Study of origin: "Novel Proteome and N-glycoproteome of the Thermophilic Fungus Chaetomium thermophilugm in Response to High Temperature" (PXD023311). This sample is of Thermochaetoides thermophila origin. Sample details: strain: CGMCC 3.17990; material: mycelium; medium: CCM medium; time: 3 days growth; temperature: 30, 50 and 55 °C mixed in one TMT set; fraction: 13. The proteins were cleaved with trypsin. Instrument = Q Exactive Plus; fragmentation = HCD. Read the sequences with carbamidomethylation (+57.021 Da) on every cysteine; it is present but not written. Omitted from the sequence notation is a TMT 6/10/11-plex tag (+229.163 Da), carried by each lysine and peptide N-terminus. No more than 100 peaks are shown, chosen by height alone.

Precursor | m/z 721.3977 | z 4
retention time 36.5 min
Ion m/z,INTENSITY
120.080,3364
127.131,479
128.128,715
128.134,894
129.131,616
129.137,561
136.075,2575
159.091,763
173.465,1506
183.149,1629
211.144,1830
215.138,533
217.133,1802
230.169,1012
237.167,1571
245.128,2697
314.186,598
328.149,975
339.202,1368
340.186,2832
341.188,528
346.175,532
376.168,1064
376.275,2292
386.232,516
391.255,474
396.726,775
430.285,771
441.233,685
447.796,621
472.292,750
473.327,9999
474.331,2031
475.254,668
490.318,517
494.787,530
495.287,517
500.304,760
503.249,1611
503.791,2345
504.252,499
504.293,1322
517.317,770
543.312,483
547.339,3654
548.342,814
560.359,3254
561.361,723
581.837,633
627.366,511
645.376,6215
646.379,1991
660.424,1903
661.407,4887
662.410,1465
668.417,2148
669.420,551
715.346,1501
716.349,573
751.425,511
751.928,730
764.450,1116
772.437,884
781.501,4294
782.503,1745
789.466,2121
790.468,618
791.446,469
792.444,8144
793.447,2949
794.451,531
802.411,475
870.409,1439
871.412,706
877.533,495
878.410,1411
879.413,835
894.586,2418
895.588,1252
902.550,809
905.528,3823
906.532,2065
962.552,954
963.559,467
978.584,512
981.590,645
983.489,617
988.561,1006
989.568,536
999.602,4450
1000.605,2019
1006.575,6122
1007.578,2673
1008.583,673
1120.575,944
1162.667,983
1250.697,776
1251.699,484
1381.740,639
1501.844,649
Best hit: SLSQFLTPFMPLEYPLQTSPK
Probability: 99%
Competing matches: none close
Modifications: only the fixed ones
Molecular formula: C130[13C]8H214N26[15N]2O36S
Monoisotopic mass: 2881.5705 Da
Intensity explained: 74%
Bond coverage: 16 of 20
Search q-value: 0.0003
From protein: Cholesterol oxidase (CTHT_0027980, G0S7F7)
Taxon: Chaetomium thermophilum
Measured neutral mass: 2881.562 Da
Interpreted peaks: 473.327 y2, 792.444 b5, 645.376 b4, 1006.575 b7, 661.407 y4, 999.602 y7, 905.528 b6, 120.080 immonium F, 560.359 y3, 793.447 b5 isotope, 340.186 int PLE, 245.128 int PF, 1007.578 b7 isotope, 136.075 immonium Y, 376.275 y1, 789.466 y5, 906.532 b6 isotope, 474.331 y2 isotope, 1000.605 y7 isotope, 646.379 b4 isotope, 211.144 int PL, 217.133 int PF-CO, 183.149 int PL-CO, 503.249 int PLEY, 237.167 y2++, 715.346 int PFMPLE, 662.410 y4 isotope, 339.202 int PLQ, 764.450 a5, 376.168 int PFM, 230.169 whole tag, 988.561 b7-H2O, 1162.667 y8, 128.134 reporter, 772.437 y5-NH3, 902.550 y6, 1250.697 b9, 430.285 b2, 517.317 b3, 500.304 y7++, 751.928 y11++ isotope, 561.361 y3 isotope, 128.128 reporter, 1008.583 b7 2nd isotope, 1501.844 y11, 981.590 y7-H2O, 1381.740 b10, 581.837 y8++, 790.468 y5 isotope, 129.131 reporter, 716.349 int PFMPLE isotope, 129.137 reporter, 989.568 b7-H2O isotope, 215.138 int LT, 346.175 int TPF, 794.451 b5 2nd isotope, 341.188 int PLE isotope, 386.232 y5-H2O++, 978.584 a7, 627.366 b4-H2O, 751.425 y11++, 504.252 int PLEY isotope, 877.533 a6, 1251.699 b9 isotope, 127.131 reporter
Further peaks fit a co-eluting peptide: EIPVLIYAGDADYICNWLGNK (4+, m/z 721.38): 490.318 y2, 547.339 y3, 660.424 y4, 668.417 b4, 781.501 b5, 894.586 b6, 1120.575 y7